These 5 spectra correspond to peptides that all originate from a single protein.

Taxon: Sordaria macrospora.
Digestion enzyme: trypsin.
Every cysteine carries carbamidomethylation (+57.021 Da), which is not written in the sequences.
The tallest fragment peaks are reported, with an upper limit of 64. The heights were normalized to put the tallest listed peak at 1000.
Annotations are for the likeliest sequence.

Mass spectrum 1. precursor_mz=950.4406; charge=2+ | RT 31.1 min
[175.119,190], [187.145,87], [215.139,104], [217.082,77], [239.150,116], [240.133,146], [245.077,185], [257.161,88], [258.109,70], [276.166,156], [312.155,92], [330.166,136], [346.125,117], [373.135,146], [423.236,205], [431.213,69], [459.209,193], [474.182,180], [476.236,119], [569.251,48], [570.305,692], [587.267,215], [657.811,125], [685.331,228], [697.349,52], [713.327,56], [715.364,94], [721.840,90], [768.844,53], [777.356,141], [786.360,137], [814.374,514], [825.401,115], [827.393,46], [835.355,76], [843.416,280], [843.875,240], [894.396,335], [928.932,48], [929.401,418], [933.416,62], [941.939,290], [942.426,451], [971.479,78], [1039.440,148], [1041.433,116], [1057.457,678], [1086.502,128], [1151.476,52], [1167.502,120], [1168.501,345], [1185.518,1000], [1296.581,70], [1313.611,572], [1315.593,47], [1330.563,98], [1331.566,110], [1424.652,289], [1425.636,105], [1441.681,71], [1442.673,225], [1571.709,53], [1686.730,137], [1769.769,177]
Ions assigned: 175.12 [y1 +R] | 276.17 [y2 +T] | 423.24 [y3 +F] | 570.31 [y4 +F] | 685.33 [y5 +D] | 814.37 [y6 +E] | 929.40 [y7 +D] | 1057.46 [y8 +Q] | 1185.52 [y9 +Q] | 1313.61 [y10 +K] | 1441.68 [y11 +Q] | 215.14 [b2 +IT] | 330.17 [b3 +D] | 459.21 [b4 +E] | 587.27 [b5 +Q] | 715.36 [b6 +K] | 843.42 [b7 +Q] | 971.48 [b8 +Q] | 1086.50 [b9 +D] | 1039.44 [y8-H2O] | 1167.50 [y9-H2O] | 1168.50 [y9-NH3] | 1296.58 [y10-NH3] | 1424.65 [y11-NH3] | 1769.77 [y14-NH3] | 312.16 [b3-H2O] | 569.25 [b5-H2O] | 697.35 [b6-H2O] | 187.15 [a2] | 431.21 [a4] | 217.08 [internal TD] | 245.08 [internal DE] | 257.16 [internal QK] | 258.11 [internal EQ] | 346.13 [internal TDE] | 373.14 [internal DEQ] | 474.18 [internal TDEQ]
Best match: ITDEQKQQDEDFFTR (very high, 99%)

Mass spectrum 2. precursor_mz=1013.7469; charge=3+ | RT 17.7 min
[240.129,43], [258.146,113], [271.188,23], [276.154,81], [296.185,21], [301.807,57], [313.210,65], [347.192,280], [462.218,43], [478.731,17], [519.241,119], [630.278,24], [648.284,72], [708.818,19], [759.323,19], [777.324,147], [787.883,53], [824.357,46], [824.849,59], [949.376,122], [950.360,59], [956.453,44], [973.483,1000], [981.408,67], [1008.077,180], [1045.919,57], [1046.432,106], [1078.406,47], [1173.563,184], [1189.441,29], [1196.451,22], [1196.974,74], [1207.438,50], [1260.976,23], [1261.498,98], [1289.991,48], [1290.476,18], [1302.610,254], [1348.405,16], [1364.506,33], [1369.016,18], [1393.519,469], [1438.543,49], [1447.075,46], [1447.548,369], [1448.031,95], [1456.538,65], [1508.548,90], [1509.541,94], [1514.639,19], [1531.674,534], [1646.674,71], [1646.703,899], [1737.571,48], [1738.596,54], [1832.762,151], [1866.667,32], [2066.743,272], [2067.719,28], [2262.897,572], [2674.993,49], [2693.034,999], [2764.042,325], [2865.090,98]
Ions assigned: 276.15 [y2 +EK] | 347.19 [y3 +A] | 462.22 [y4 +D] | 519.24 [y5 +G] | 648.28 [y6 +E] | 777.32 [y7 +E] | 949.38 [y9 +GD] | 1078.41 [y10 +E] | 1393.52 [y13 +GEE] | 1508.55 [y14 +D] | 1866.67 [y18] | 2066.74 [y20 +AE] | 313.21 [b2 +RR] | 973.48 [b8] | 1173.56 [b10 +AE] | 1302.61 [b11 +E] | 708.82 [b13++ +GG] | 1531.67 [b14 +D] | 1646.70 [b15 +D] | 1832.76 [b17 +GE] | 981.41 [b18++ +E] | 1045.92 [b19++ +E] | 2262.90 [b21 +GD] | 2693.03 [b25] | 2764.04 [b26 +A] | 1447.08 [b27++ +E] | 258.15 [y2-H2O] | 630.28 [y6-H2O] | 759.32 [y7-H2O] | 1189.44 [y11-H2O] | 2865.09 [y27-H2O] | 296.19 [b2-NH3] | 956.45 [b8-NH3] | 478.73 [b8-NH3++] | 1514.64 [b14-NH3] | 2674.99 [b25-H2O] | 1438.54 [b27-NH3++] | 1008.08 [prec-NH3+++] | 1509.54 [y14 isotope]
Best match: RRPGVEYDAEEGGDDGEEEGDEEGDAEK (very high, 99%)

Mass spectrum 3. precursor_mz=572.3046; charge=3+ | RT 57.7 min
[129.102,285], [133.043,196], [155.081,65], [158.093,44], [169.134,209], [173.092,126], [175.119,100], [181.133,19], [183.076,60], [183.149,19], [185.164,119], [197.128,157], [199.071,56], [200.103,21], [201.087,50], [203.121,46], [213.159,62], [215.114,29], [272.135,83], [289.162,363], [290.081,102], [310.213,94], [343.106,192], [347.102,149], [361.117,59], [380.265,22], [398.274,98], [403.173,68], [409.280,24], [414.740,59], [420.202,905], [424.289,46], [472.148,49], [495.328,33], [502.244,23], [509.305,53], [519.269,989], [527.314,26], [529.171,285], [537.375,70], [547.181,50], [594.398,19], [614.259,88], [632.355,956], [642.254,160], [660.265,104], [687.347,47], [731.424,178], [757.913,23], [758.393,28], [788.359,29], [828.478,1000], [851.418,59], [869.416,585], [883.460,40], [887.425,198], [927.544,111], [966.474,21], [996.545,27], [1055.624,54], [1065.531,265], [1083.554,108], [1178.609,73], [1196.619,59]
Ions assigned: 175.12 [y1 +R] | 289.16 [y3 +GG] | 420.20 [y4 +M] | 519.27 [y5 +V] | 632.36 [y6 +L] | 731.42 [y7 +V] | 828.48 [y8 +P] | 414.74 [y8++] | 927.54 [y9 +V] | 757.91 [y14++] | 201.09 [b2 +EA] | 361.12 [b3 +C] | 547.18 [b5 +EG] | 660.27 [b6 +I] | 788.36 [b7 +K] | 887.43 [b8 +V] | 1083.55 [b10 +PV] | 158.09 [y1-NH3] | 215.11 [y2-NH3] | 272.14 [y3-NH3] | 403.17 [y4-NH3] | 502.24 [y5-NH3] | 183.08 [b2-H2O] | 343.11 [b3-H2O] | 472.15 [b4-H2O] | 529.17 [b5-H2O] | 642.25 [b6-H2O] | 869.42 [b8-H2O] | 966.47 [b9-H2O] | 1065.53 [b10-H2O] | 173.09 [a2] | 169.13 [internal VP-CO] | 185.16 [internal VL-CO] | 197.13 [internal VP] | 213.16 [internal VL] | 290.08 [internal CE] | 310.21 [internal PVL] | 347.10 [internal CEG] | 398.27 [internal GIKV] | 409.28 [internal VPVL] | 424.29 [internal KVPV] | 133.04 [Imm-C(cam)]
Best match: EACEGIKVPVLVMGGR (very high, 99%)

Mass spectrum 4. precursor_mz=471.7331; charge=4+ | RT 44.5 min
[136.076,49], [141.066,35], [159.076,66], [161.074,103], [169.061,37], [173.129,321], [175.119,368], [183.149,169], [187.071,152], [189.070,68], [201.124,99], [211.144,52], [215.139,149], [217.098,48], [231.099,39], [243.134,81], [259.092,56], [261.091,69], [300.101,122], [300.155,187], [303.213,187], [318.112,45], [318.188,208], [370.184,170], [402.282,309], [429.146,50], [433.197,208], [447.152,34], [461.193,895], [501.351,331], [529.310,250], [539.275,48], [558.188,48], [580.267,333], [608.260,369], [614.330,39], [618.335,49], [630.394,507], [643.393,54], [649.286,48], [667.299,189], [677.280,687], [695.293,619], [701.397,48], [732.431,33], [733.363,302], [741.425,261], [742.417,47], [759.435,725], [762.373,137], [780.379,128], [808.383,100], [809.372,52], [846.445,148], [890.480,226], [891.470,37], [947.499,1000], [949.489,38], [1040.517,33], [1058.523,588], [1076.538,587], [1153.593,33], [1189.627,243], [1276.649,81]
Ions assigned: 175.12 [y1 +R] | 303.21 [y2 +K] | 402.28 [y3 +V] | 501.35 [y4 +V] | 630.39 [y5 +E] | 759.44 [y6 +E] | 890.48 [y7 +M] | 947.50 [y8 +G] | 1076.54 [y9 +E] | 1189.63 [y10 +L] | 1276.65 [y11 +S] | 461.19 [b4] | 231.10 [b4++] | 608.26 [b5 +F] | 695.29 [b6 +S] | 808.38 [b7 +L] | 741.43 [y6-H2O] | 1058.52 [y9-H2O] | 677.28 [b6-H2O] | 433.20 [a4] | 580.27 [a5] | 667.30 [a6] | 780.38 [a7] | 159.08 [internal EG-CO] | 161.07 [internal GM-CO] | 169.06 [internal EG-H2O] | 173.13 [internal SL-CO] | 187.07 [internal EG] | 189.07 [internal GM] | 201.12 [internal SL] | 215.14 [internal LE-CO] | 243.13 [internal LE] | 259.09 [internal EE] | 261.09 [internal ME] | 300.10 [internal EGM-H2O] | 300.16 [internal LEG] | 318.11 [internal EGM] | 447.15 [internal EGME]
Best match: RSGCFSLEGMEEVVKR (very high, 99%)

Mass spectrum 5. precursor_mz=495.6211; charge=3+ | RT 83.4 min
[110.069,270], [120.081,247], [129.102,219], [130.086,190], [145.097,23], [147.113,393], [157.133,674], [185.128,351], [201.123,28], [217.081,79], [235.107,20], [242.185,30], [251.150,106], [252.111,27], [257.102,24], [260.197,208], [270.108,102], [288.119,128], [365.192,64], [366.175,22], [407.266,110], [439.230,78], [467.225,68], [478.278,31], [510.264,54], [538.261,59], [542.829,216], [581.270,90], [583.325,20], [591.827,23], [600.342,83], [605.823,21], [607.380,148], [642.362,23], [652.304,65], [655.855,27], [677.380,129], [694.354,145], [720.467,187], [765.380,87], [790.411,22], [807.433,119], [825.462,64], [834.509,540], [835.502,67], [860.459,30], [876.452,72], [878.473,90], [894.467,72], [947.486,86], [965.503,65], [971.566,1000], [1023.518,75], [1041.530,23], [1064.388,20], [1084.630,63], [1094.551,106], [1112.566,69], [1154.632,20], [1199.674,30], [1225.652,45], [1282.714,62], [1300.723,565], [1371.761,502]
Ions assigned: 147.11 [y1 +K] | 260.20 [y2 +L] | 407.27 [y3 +F] | 607.38 [y5 +LS] | 720.47 [y6 +L] | 834.51 [y7 +N] | 971.57 [y8 +H] | 542.83 [y9++ +L] | 1199.67 [y10 +D] | 600.34 [y10++] | 1300.72 [y11 +T] | 1371.76 [y12 +A] | 185.13 [b2 +LA] | 765.38 [b7] | 878.47 [b8 +L] | 1225.65 [b11 +LSF] | 129.10 [y1-H2O] | 130.09 [y1-NH3] | 242.19 [y2-H2O] | 591.83 [y10-NH3++] | 1282.71 [y11-H2O] | 677.38 [y12-H2O++] | 860.46 [b8-H2O] | 157.13 [a2] | 201.12 [internal LS] | 217.08 [internal TD] | 235.11 [internal SF] | 251.15 [internal LH] | 252.11 [internal HN] | 270.11 [internal ATD-H2O] | 288.12 [internal ATD] | 365.19 [internal LHN] | 366.18 [internal DLH] | 467.23 [internal TDLH] | 478.28 [internal LHNL] | 110.07 [Imm-H] | 120.08 [Imm-F]
Best match: LATDLHNLLSFLK (very high, 98%)

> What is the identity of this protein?
AB hydrolase-1 domain-containing protein (SMACR_09322, A0A8S8ZMF7).

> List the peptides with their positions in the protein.
RRPGVEYDAEEGGDDGEEEGDEEGDAEK (132-159), LATDLHNLLSFLK (219-231), ITDEQKQQDEDFFTR (357-371), EACEGIKVPVLVMGGR (396-411), RSGCFSLEGMEEVVKR (412-427).

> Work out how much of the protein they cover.
The coverage comes to 88 of 469 residues, or 19%.